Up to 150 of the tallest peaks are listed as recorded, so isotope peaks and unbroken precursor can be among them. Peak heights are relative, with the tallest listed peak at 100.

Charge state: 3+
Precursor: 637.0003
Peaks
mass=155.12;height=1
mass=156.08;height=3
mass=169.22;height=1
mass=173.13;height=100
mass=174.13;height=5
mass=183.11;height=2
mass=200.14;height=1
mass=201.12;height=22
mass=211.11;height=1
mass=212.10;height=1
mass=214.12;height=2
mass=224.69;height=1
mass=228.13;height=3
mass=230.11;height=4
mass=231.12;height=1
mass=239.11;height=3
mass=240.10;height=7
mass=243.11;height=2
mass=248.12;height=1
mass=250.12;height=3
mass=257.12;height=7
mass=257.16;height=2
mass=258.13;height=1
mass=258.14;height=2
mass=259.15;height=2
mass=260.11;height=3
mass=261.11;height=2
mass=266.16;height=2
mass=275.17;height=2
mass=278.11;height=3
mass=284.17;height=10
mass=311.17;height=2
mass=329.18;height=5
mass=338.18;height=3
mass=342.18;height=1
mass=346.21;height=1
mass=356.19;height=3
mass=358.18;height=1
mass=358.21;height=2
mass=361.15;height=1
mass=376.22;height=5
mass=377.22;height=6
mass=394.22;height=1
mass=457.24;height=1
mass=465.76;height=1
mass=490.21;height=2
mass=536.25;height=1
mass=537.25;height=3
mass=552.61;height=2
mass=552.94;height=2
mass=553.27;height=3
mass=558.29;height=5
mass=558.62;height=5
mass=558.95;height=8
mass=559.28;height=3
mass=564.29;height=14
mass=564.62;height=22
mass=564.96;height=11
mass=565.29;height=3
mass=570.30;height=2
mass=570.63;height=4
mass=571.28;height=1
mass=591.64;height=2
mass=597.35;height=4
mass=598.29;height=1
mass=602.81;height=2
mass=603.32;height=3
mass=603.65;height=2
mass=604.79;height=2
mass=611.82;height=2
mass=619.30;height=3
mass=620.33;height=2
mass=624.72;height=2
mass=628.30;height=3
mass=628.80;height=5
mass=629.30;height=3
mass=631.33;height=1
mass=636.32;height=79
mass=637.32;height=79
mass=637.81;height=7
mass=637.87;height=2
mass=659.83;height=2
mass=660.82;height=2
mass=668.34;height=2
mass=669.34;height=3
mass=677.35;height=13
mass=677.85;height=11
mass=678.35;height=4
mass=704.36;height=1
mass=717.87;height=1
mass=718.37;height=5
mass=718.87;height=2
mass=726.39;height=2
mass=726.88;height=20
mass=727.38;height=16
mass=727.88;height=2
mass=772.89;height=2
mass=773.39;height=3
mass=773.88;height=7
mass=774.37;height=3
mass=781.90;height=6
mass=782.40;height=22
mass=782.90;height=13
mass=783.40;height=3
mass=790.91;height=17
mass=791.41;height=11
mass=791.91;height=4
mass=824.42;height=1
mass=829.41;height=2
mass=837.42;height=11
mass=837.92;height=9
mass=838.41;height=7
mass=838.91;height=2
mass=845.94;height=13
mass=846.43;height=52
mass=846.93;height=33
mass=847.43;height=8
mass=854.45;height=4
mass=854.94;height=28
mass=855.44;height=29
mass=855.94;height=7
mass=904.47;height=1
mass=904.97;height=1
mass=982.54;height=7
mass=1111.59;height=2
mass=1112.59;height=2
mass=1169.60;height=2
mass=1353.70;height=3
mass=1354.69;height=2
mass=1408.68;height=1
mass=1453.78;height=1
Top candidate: TVQQVNQEKQEK(cam)QHK (confidence 75%)
Neutral mass: 1907.979 Da
Peaks accounted for: 284.17 [y2+ +HK]; 597.35 [y4+ +K(cam)Q]; 726.39 [y5+ +E]; 854.45 [y6+ +Q]; 982.54 [y7+ +K]; 1111.59 [y8+ +E]; 620.33 [y9++ +Q]; 1353.70 [y10+ +N]; 677.35 [y10++]; 726.88 [y11++ +V]; 790.91 [y12++ +Q]; 854.94 [y13++ +Q]; 570.30 [y13+++]; 904.47 [y14++ +V]; 603.32 [y14+++]; 201.12 [b2+ +TV]; 329.18 [b3+ +Q]; 457.24 [b4+ +Q]; 266.16 [y2-H2O+]; 394.22 [y3-H2O+]; 837.42 [y6-NH3+]; 611.82 [y9-NH3++]; 668.34 [y10-H2O++]; 717.87 [y11-H2O++]; 718.37 [y11-NH3++]; 781.90 [y12-H2O++]; 782.40 [y12-NH3++]; 845.94 [y13-H2O++]; 846.43 [y13-NH3++]; 183.11 [b2-H2O+]; 311.17 [b3-H2O+]; 173.13 [a2+]; 631.33 [parent-NH3+++]; 200.14 [internal-VQ-CO]; 214.12 [internal-VN]; 228.13 [internal-VQ]; 243.11 [internal-NQ]; 257.12 [internal-QQ]; 257.16 [internal-KQ]; 258.14 [internal-EK]; 342.18 [internal-QVN]; 356.19 [internal-VQQ]; 571.28 [internal-QEK(cam)Q]; 174.13 [a2+ isotope]; 258.13 [internal-QQ isotope]; 570.63 [y13+++ isotope]; 603.65 [y14+++ isotope]; 677.85 [y10++ isotope]; 678.35 [y10++ 2nd isotope]; 718.87 [y11-NH3++ isotope]; 727.38 [y11++ isotope]; 727.88 [y11++ 2nd isotope]; 782.90 [y12-NH3++ isotope]; 783.40 [y12-NH3++ 2nd isotope]; 791.41 [y12++ isotope]; 791.91 [y12++ 2nd isotope]; 838.41 [y6-NH3+ isotope]; 846.93 [y13-NH3++ isotope]; 847.43 [y13-NH3++ 2nd isotope]; 855.44 [y13++ isotope]; 855.94 [y13++ 2nd isotope]; 904.97 [y14++ isotope]; 1112.59 [y8+ isotope]; 1354.69 [y10+ isotope]

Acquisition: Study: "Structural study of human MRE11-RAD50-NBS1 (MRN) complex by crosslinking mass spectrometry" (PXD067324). The sample material stems from Homo sapiens. Experimental condition: material: purified recombinant MRN complex with ATM and DNA; strain: Expi293F (expression host); treatment: BS3 crosslinking with 80 bp dsDNA, ATP and ATM; extract: in-gel trypsin digest. The proteins were cleaved with trypsin. Recorded on Orbitrap Exploris 480. Note that fragments of known charge are reported as if singly charged.